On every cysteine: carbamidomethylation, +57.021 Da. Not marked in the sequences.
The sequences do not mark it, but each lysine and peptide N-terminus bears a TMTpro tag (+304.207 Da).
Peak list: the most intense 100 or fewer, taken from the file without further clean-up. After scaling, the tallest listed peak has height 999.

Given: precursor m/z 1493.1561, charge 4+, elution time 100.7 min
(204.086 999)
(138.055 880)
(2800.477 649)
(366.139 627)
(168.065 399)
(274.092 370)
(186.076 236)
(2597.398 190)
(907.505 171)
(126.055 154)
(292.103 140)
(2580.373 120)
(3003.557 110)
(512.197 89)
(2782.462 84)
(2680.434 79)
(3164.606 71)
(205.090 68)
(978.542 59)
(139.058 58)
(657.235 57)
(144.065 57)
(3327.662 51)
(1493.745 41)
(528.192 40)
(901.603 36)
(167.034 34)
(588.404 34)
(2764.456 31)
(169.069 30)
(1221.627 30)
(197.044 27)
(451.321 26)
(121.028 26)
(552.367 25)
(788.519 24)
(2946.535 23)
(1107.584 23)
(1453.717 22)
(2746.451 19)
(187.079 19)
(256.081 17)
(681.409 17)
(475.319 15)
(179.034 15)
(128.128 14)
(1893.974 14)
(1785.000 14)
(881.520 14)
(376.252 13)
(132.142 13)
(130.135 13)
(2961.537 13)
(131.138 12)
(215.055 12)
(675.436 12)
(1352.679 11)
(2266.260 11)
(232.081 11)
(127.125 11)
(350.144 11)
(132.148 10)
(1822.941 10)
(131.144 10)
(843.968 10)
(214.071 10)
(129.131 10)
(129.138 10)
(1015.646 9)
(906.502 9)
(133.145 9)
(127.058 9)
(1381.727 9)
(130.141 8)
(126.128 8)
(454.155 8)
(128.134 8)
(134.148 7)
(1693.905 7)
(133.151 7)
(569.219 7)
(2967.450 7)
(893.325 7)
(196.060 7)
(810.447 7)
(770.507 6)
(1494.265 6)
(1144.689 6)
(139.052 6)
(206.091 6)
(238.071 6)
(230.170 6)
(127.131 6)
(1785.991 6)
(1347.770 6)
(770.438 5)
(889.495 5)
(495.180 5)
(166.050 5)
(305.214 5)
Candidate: AVISLLN(+3372.19)ETMNEAPEETK (probable)
Chemical formula: C229[13C]14H400N32[15N]4O131S
Calculated monoisotopic mass: 5968.5817 Da
Mass error: +2.3 ppm
Bond coverage: 15 of 17
Observed mass: 5968.595 Da
Fragment annotation: 126.128 reporter, 127.125 reporter, 127.131 reporter, 128.128 reporter, 128.134 reporter, 129.131 reporter, 129.138 reporter, 130.135 reporter, 130.141 reporter, 131.138 reporter, 131.144 reporter, 132.142 reporter, 132.148 reporter, 133.145 reporter, 133.151 reporter, 134.148 reporter, 138.055 HexNAc fragment oxonium, 139.058 HexNAc fragment oxonium isotope, 144.065 HexNAc fragment oxonium, 168.065 HexNAc-2H2O oxonium, 169.069 HexNAc-2H2O oxonium isotope, 186.076 HexNAc-H2O oxonium, 187.079 HexNAc-H2O oxonium isotope, 204.086 HexNAc oxonium, 205.090 HexNAc oxonium isotope, 206.091 HexNAc oxonium 2nd isotope, 274.092 NeuAc-H2O oxonium, 292.103 NeuAc oxonium, 305.214 intact tag, 366.139 HexHexNAc oxonium, 376.252 b1, 451.321 y1, 475.319 b2, 512.197 HexHexNAcFuc oxonium, 528.192 Hex2HexNAc oxonium, 552.367 y2, 588.404 b3, 657.235 HexHexNAcNeuAc oxonium, 675.436 b4, 681.409 y3, 788.519 b5, 901.603 b6, 907.505 y5, 978.542 y6, 1107.584 y7, 1221.627 y8, 1352.679 y9, 1453.717 y10, 2597.398 Y0, 2800.477 Y1, 2946.535 Y1+Fuc, 3003.557 Y2, 3327.662 Y4

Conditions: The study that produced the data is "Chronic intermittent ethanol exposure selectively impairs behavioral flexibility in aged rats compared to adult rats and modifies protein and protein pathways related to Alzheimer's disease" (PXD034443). In terms of species, the sample is from Rattus norvegicus. Protease for the digest: trypsin. Instrument for these spectra: Q Exactive HF.